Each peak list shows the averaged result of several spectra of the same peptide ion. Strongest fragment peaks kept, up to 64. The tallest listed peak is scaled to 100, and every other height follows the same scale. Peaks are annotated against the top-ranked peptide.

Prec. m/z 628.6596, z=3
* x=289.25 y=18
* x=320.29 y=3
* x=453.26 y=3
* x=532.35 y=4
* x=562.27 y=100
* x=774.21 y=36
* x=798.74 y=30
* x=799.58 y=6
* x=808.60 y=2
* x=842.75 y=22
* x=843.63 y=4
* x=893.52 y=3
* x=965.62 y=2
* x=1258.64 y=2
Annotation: 289.25: y2 +NR, 532.35: y4 +KD, 893.52: y7 +ETM, 774.21: y14 2+, 842.75: y15 2+ +H, 562.27: y15 3+, 453.26: b4, 798.74: b15 2+, 320.29: b3-H2O
Possible identities:
* SLHDALAVLAETMKDNR: high
PTMs: none

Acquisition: Organism(s): Plasmodium falciparum. Fragment ions were generated by CID. Fragment tolerance: 0.5 m/z.